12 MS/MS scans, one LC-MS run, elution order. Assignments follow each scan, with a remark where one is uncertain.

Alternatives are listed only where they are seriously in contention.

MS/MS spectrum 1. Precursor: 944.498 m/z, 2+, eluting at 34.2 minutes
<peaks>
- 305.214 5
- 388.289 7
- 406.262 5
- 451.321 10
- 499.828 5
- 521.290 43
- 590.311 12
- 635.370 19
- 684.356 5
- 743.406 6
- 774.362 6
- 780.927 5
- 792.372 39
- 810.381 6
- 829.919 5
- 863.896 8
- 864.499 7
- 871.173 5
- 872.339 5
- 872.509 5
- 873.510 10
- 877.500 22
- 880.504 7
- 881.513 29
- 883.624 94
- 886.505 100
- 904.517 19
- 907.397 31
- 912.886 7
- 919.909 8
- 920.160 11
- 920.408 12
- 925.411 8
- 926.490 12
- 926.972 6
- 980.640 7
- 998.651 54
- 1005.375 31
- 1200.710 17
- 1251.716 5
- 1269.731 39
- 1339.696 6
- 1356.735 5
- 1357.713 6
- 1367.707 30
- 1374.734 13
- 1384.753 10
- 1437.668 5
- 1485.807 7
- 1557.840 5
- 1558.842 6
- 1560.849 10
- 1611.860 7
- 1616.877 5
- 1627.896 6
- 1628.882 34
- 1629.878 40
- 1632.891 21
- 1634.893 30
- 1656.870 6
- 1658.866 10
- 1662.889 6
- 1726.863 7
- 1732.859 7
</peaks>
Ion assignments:
451.32  y1
883.62  y2
998.65  y3
1200.71  y5
1367.71  y6
684.36  y6++
406.26  b1
521.29  b2
1005.38  b6
1437.67  b7
980.64  y3-H2O
1269.73  y6-H3PO4
635.37  y6-H3PO4++
1384.75  y7-H3PO4
590.31  b3-H3PO4
792.37  b5-H3PO4
872.34  b5-H2O
907.40  b6-H3PO4
1339.70  b7-H3PO4
305.21  whole tag
Suggested sequence: (tmtpro)-TDS(ph)SDDK(tmtpro)K(tmtpro) [98%]
Chemical formula: C58[13C]21H134N13[15N]6O30P | From protein: MATH and LRR domain-containing protein PFE0570w (PFE0570w, Q8I3Z1) | Species: Plasmodium falciparum

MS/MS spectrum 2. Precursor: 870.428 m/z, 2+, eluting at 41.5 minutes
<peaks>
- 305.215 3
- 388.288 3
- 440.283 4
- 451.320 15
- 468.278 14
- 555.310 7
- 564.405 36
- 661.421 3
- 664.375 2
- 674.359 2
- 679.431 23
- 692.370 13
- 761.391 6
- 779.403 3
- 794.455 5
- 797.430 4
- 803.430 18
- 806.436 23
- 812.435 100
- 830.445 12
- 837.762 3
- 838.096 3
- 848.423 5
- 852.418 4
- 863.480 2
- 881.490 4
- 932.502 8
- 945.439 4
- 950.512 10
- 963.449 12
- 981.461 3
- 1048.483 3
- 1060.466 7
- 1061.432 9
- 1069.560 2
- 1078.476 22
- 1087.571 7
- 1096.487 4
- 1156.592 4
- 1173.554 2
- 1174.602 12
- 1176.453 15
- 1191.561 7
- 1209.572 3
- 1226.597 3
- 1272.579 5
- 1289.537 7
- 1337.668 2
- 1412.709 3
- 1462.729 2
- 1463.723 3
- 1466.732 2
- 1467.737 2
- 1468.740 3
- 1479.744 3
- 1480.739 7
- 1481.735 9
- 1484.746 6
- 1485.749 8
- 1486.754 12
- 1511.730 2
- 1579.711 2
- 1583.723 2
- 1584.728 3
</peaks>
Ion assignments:
451.32  y1
564.41  y2
679.43  y3
794.46  y4
1048.48  y6
1272.58  y8
468.28  b1
555.31  b2
692.37  b3
779.40  b4
1061.43  b6
1176.45  b7
1289.54  b8
661.42  y3-H2O
863.48  y5-H3PO4
950.51  y6-H3PO4
1087.57  y7-H3PO4
1174.60  y8-H3PO4
674.36  b3-H2O
761.39  b4-H2O
848.42  b5-H3PO4
963.45  b6-H3PO4
1078.48  b7-H3PO4
1191.56  b8-H3PO4
440.28  a1
664.38  a3
305.22  whole tag
Suggested sequence: (tmtpro)-YSHSS(ph)DDIK(tmtpro) [65%]; (tmtpro)-YSHS(ph)SDDIK(tmtpro) [35%]
The peaks do not settle the modification site.
From protein: Myosin E, putative (PF3D7_0613900, C6KSY1) | Species: Plasmodium falciparum

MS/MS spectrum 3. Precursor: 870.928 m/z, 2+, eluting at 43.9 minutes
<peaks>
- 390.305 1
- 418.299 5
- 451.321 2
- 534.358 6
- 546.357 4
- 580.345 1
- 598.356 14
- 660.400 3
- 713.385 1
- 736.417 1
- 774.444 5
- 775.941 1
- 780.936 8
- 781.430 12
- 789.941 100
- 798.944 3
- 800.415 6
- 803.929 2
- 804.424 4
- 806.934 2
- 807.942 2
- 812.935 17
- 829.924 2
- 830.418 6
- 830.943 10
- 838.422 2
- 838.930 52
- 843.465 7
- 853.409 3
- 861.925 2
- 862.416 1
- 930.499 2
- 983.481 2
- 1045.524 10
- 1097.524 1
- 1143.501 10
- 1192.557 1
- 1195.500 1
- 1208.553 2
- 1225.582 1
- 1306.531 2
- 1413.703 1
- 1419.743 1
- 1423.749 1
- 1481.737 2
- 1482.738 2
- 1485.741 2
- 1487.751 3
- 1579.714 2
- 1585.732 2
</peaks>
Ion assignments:
451.32  y1
598.36  y2
713.39  y3
800.42  y4
1195.50  y7
418.30  b1
546.36  b2
660.40  b3
774.44  b4
1143.50  b7
534.36  y2-CH4SO
580.35  y2-H2O
736.42  y4-CH4SO
983.48  y6-H3PO4
1097.52  y7-H3PO4
1225.58  y8-H3PO4
1306.53  y8-NH3
843.47  b5-H3PO4
930.50  b6-H3PO4
1045.52  b7-H3PO4
1192.56  b8-H3PO4
390.31  a1
838.93  precursor-CH4SO++
861.93  precursor-H2O++
862.42  precursor-NH3++
Suggested sequence: (tmtpro)-LQNNS(ph)SDM(ox)K(tmtpro) [98%]
Chemical formula: C56[13C]14H120N15[15N]4O27PS | From protein: Atypical protein kinase, ABC-1 family, putative (PF3D7_1414500, A0A144A1E4) | Species: Plasmodium falciparum

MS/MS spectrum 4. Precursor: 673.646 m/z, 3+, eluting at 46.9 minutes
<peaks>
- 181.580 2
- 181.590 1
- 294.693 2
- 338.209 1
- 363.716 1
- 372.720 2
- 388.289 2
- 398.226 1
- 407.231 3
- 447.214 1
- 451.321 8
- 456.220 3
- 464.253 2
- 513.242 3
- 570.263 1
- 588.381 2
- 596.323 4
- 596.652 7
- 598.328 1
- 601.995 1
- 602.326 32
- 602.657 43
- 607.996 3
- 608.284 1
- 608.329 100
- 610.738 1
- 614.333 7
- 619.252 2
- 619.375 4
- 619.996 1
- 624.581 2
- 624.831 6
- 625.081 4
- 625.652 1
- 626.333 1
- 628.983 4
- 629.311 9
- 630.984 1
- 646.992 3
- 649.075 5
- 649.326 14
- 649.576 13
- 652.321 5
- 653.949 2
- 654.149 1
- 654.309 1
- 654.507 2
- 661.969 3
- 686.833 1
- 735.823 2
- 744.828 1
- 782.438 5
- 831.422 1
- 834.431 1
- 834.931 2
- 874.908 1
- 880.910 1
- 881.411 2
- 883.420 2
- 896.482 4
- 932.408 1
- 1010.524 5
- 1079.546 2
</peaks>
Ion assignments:
451.32  y1
588.38  y2
294.69  y2++
338.21  y3++
619.25  y7++
619.38  b3
782.44  b4
896.48  b5
1010.52  b6
372.72  y4-H3PO4++
456.22  y5-H3PO4++
513.24  y6-H3PO4++
570.26  y7-H3PO4++
610.74  y7-NH3++
1079.55  b7-H3PO4
735.82  b10-H3PO4++
Suggested sequence: (tmtpro)-SNIYNNS(ph)S(ph)SHK(tmtpro) [75%]; (tmtpro)-SNIYNNS(ph)SS(ph)HK(tmtpro) [15%]
The peaks do not settle the modification site.
From protein: Uncharacterized protein (PF3D7_0822900, Q8IB63) | Species: Plasmodium falciparum

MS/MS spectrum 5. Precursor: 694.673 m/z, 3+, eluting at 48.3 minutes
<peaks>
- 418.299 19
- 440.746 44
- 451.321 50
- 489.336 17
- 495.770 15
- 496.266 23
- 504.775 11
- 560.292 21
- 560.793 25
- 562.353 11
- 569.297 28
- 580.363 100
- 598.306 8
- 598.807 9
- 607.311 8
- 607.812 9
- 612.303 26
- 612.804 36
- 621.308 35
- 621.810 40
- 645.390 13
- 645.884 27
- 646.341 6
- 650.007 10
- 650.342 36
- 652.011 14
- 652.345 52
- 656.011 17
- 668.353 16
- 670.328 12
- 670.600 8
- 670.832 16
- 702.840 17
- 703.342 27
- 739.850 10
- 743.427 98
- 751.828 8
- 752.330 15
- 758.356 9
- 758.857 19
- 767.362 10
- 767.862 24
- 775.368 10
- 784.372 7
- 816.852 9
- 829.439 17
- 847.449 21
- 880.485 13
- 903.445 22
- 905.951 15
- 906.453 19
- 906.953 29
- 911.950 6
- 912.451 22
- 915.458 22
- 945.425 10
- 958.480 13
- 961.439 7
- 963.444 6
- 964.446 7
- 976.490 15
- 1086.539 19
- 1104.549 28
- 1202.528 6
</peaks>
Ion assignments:
451.32  y1
580.36  y2
743.43  y3
880.49  y4
440.75  y4++
504.78  y5++
569.30  y6++
670.33  y8++
418.30  b1
489.34  b2
945.43  b6
1202.53  b8
751.83  b10++
562.35  y2-H2O
495.77  y5-H2O++
496.27  y5-NH3++
560.29  y6-H2O++
645.39  b4-H3PO4
847.45  b6-H3PO4
976.49  b7-H3PO4
1104.55  b8-H3PO4
621.31  b9-H3PO4++
702.84  b10-H3PO4++
767.36  b11-H3PO4++
560.79  y6-H2O++ 13C
621.81  b9-H3PO4++ 13C
670.83  y8++ 13C
703.34  b10-H3PO4++ 13C
Suggested sequence: (tmtpro)-IASS(ph)SDEQHYEK(tmtpro) [55%]; (tmtpro)-IAS(ph)SSDEQHYEK(tmtpro) [35%]
The peaks do not settle the modification site.
From protein: Maspardin (PF3D7_1441600, Q8IL54) | Species: Plasmodium falciparum

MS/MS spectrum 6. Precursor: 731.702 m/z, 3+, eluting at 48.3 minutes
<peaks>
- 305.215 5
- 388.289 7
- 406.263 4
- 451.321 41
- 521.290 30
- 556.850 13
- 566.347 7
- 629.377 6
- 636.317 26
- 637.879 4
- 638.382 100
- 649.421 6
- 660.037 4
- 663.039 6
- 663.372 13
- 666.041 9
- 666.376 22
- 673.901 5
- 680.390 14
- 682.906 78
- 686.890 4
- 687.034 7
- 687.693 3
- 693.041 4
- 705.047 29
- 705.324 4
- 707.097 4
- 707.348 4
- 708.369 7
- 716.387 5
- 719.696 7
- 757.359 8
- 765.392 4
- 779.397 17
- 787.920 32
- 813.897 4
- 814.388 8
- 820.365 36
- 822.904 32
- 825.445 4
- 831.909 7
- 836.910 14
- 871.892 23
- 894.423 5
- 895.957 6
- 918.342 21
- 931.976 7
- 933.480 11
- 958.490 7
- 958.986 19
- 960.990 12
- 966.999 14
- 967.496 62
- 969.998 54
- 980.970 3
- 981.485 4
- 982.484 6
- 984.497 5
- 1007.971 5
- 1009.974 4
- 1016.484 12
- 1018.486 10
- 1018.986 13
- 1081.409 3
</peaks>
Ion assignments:
451.32  y1
566.35  y2
680.39  y3
556.85  y4++
638.38  y5++
779.40  y7++
836.91  y8++
894.42  y9++
406.26  b1
521.29  b2
636.32  b3
918.34  b5
1081.41  b6
757.36  b7++
871.89  b9++
629.38  y5-H2O++
686.89  y6-H2O++
787.92  y8-H3PO4++
820.37  b5-H3PO4
708.37  b7-H3PO4++
765.39  b8-H3PO4++
822.90  b9-H3PO4++
825.45  int. DYK(tmtpro)N
305.22  whole tag
Suggested sequence: (tmtpro)-TDDS(ph)DYK(tmtpro)NDK(tmtpro) [99%]
Chemical formula: C72[13C]21H149N16[15N]6O35P | From protein: Uncharacterized protein (PF3D7_0924100, Q8I2R6) | Species: Plasmodium falciparum

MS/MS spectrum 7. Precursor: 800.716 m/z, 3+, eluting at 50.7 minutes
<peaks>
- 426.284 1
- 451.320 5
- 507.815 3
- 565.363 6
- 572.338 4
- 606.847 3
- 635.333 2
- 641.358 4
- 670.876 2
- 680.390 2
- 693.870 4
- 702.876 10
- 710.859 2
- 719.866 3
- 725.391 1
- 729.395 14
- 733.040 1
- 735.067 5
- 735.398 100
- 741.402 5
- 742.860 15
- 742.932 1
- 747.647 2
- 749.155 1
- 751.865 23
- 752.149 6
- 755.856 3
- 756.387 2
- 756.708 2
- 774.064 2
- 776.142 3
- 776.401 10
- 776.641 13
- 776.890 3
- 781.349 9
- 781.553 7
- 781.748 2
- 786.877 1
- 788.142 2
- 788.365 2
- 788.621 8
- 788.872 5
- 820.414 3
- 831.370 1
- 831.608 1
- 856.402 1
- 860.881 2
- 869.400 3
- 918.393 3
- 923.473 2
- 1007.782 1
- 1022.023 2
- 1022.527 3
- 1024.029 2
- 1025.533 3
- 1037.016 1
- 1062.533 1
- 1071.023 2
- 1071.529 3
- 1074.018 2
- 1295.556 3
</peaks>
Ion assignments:
451.32  y1
565.36  y2
680.39  y3
923.47  y5
426.28  b2++
507.82  b3++
572.34  b4++
860.88  b8++
918.39  b9++
606.85  b5-H3PO4++
869.40  b9-H3PO4++
Suggested sequence: (tmtpro)-NK(tmtpro)YES(ph)S(ph)NEDNK(tmtpro) [90%]
Chemical formula: C77[13C]21H159N19[15N]6O39P2 | From protein: Uncharacterized protein (PF3D7_1206300, A0A143ZZM5) | Species: Plasmodium falciparum

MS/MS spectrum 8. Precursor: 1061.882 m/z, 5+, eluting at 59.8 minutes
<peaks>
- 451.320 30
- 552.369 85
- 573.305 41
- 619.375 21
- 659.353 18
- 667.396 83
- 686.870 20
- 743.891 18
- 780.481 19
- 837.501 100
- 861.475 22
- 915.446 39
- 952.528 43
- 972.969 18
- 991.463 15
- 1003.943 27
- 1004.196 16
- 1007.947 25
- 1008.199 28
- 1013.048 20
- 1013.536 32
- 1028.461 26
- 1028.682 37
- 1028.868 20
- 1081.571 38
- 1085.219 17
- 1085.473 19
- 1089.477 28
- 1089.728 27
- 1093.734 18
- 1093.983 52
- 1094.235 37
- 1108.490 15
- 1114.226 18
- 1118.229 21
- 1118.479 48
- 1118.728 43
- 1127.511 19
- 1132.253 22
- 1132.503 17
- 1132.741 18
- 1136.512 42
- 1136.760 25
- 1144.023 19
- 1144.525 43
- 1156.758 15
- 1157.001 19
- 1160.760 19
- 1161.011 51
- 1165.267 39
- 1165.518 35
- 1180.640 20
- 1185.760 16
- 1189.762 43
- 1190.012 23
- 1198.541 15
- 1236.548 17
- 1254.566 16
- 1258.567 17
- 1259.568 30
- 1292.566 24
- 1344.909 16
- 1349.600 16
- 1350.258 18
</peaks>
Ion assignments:
451.32  y1
552.37  y2
667.40  y3
780.48  y4
837.50  y5
952.53  y6
1081.57  y7
1180.64  y8
659.35  y9++
619.38  b3
861.48  b5
573.31  b7++
686.87  b9++
743.89  b10++
915.45  b13++
1144.02  b17++
1144.53  b17++ 13C
Suggested sequence: (tmtpro)-NTVQNFHINNNNDNNNDNNNTQQLQHNNNS(ph)DHVEDGLDTK(tmtpro) [60%]; (tmtpro)-NTVQNFHINNNNDNNNDNNNT(ph)QQLQHNNNSDHVEDGLDTK(tmtpro) [30%]
The peaks do not settle the modification site.
From protein: Bromodomain protein, putative (PF3D7_1475600, Q8IK82) | Species: Plasmodium falciparum

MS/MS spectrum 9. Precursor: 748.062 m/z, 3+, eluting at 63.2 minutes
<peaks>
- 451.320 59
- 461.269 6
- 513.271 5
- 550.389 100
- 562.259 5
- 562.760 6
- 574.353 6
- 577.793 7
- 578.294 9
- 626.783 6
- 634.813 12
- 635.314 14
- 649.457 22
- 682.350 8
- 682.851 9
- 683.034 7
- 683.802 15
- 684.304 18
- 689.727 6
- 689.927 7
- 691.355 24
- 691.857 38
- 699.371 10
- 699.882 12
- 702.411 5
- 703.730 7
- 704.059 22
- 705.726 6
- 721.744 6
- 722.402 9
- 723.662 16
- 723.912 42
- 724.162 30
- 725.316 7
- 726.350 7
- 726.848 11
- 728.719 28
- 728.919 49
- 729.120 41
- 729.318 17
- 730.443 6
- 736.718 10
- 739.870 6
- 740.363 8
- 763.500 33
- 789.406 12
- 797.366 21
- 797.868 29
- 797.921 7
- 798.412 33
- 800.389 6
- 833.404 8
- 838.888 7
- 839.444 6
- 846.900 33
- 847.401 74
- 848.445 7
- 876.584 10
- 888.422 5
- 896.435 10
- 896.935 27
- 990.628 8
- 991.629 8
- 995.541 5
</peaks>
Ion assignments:
451.32  y1
550.39  y2
649.46  y3
763.50  y4
876.58  y5
990.63  y6
800.39  b4
562.26  b7++
626.78  b8++
683.80  b9++
797.37  b11++
846.90  b12++
896.44  b13++
461.27  b2-H3PO4
574.35  b3-H3PO4
702.41  b4-H3PO4
513.27  b7-H3PO4++
577.79  b8-H3PO4++
634.81  b9-H3PO4++
691.36  b10-H3PO4++
562.76  b7++ 13C
578.29  b8-H3PO4++ 13C
635.31  b9-H3PO4++ 13C
684.30  b9++ 13C
691.86  b10-H3PO4++ 13C
797.87  b11++ 13C
991.63  y6 13C
Suggested sequence: (tmtpro)-SS(ph)IQHGEENLNVVK(tmtpro) [50%]; (tmtpro)-S(ph)SIQHGEENLNVVK(tmtpro) [50%]
The peaks do not settle the modification site.
From protein: GYF domain-containing protein (PF3D7_1031600, Q8IJ89) | Species: Plasmodium falciparum

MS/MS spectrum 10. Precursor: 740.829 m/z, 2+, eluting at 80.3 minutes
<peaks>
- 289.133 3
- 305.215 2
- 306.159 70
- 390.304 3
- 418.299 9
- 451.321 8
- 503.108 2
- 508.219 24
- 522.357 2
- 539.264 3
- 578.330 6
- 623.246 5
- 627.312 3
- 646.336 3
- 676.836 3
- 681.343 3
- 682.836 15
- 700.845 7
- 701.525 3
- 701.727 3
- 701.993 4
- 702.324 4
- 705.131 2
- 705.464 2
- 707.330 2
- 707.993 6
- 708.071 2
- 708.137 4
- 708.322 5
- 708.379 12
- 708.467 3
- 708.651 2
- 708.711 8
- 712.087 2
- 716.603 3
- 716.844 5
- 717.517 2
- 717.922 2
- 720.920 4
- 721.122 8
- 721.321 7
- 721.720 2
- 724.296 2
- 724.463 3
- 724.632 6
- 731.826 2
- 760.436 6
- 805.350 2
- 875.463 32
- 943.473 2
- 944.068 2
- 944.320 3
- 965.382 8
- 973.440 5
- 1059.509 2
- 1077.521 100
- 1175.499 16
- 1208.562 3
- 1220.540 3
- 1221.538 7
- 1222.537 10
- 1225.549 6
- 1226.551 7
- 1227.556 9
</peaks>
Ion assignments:
306.16  y2
508.22  y4
623.25  y5
418.30  b1
578.33  b2
973.44  b5
1175.50  b7
289.13  y2-NH3
805.35  y7-H3PO4
965.38  y8-H3PO4
760.44  b4-H3PO4
875.46  b5-H3PO4
1077.52  b7-H3PO4
1208.56  b8-H3PO4
390.30  a1
731.83  precursor-H2O++
305.22  whole tag
Suggested sequence: (tmtpro)-LC(cam)LS(ph)DSDMR [99%]
Chemical formula: C50[13C]7H99N14[15N]2O23PS2 | From protein: Uncharacterized protein (PF3D7_1307500, Q8IEP0) | Species: Plasmodium falciparum

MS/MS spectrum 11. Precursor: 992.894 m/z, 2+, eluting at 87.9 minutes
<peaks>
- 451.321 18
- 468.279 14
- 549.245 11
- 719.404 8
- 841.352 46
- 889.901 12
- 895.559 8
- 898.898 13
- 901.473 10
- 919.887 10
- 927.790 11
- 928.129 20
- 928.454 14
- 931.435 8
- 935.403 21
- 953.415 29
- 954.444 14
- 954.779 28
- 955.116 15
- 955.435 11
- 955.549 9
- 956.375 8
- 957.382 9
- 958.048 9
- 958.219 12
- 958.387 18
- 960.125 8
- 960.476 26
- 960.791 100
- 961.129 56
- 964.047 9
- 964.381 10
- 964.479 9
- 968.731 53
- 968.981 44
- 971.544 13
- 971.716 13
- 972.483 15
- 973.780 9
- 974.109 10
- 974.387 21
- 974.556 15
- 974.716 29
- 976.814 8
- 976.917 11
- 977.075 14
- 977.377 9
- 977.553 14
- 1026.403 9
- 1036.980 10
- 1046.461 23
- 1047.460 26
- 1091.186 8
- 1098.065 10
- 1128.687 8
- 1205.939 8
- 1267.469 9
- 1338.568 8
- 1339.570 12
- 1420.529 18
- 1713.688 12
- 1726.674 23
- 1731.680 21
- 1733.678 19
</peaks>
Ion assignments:
549.25  y4
841.35  y6
956.38  y7
468.28  b1
931.44  b5-H3PO4
1046.46  b6-H3PO4
1338.57  b8-H3PO4
957.38  y7 13C
1047.46  b6-H3PO4 13C
1339.57  b8-H3PO4 13C
Suggested sequence: (tmtpro)-YC(cam)SFS(ph)DYEMNER [65%]; (tmtpro)-YC(cam)S(ph)FSDYEMNER [25%]
The peaks do not settle the modification site.
From protein: Chorein N-terminal domain-containing protein (PF3D7_0522400, C0H4F8) | Species: Plasmodium falciparum

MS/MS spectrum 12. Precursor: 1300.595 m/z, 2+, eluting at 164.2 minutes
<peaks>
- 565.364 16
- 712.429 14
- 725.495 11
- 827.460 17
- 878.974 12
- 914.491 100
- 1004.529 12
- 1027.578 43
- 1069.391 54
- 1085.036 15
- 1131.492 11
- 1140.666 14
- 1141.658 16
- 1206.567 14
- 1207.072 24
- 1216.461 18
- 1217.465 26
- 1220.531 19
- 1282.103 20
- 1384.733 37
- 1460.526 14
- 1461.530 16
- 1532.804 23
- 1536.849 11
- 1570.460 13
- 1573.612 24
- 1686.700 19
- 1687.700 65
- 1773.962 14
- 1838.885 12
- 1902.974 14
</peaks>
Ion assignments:
565.36  y2
712.43  y3
827.46  y4
914.49  y5
1027.58  y6
1140.67  y7
1384.73  y9
1069.39  b8
1216.46  b9
1460.53  b11
1573.61  b12
1686.70  b13
1217.47  b9 13C
1461.53  b11 13C
Suggested sequence: (ac)-M(ox)NES(ph)VEQLFDELISDFNK(tmtpro) [90%]
Chemical formula: C104[13C]7H172N23[15N]2O42PS | From protein: Mediator of RNA polymerase II transcription subunit 18, putative (PF3D7_1213200, Q8I5S3) | Species: Plasmodium falciparum

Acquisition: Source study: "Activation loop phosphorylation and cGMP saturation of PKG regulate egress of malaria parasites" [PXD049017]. Taxon: Plasmodium falciparum 3D7. Recorded for this sample: strain: 3D7; material: schizonts; treatment: compound 2 for 2 h then washout for 15 min; extract: phosphopeptides (SMOAC TiO2 and Fe-NTA), high pH reversed-phase fraction; tmt mix: PKG-GFP control, pkg T695A and pkg T695E lines (rapamycin treated), 3 biological x 2 technical replicates; fraction: 4. Digestion was done with trypsin. Spectra from Orbitrap Eclipse, fragmentation method CID.